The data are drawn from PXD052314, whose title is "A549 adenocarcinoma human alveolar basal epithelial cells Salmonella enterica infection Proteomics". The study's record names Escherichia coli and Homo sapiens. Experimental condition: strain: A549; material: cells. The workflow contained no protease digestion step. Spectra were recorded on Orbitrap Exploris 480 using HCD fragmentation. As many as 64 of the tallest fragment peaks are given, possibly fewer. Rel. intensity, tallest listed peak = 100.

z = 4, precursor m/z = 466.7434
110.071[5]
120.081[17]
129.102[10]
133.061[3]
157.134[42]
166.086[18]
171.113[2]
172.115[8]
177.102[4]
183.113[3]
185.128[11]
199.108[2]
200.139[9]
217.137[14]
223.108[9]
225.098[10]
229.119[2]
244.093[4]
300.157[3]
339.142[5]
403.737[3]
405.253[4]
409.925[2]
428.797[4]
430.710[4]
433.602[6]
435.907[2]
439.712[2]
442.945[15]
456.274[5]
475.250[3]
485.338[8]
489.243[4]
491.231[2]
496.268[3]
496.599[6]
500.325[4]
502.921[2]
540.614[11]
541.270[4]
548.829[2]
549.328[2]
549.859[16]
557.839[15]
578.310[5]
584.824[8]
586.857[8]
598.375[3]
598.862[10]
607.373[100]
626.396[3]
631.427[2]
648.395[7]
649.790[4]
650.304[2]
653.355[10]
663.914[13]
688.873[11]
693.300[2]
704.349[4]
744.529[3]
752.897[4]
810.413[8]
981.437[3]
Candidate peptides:
1) MIDQAHQEERPIRQI: 0.99
Formula: C78H130N26O25S
Calculated mass: 1862.9421 Da
Error: +1.3 ppm
Intensity explained: 16%
Bond coverage: 8 of 14
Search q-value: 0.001
Protein: Eukaryotic translation initiation factor 3 subunit K (EIF3K, Q9UBQ5)
Species: Homo sapiens
Observed mass: 1862.944 Da
Order taken from the database: Q7-E8, E9-R10, P11-I15
Peak annotations:
mz,ion
110.071,imm. H
217.137,a2
435.907,y10(3+)
456.274,y7(2+)
540.614,y13(3+)
578.310,y14(3+)
584.824,y9(2+)
626.396,y5
653.355,y10(2+)
688.873,y11(2+)
752.897,y12(2+)
810.413,y13(2+)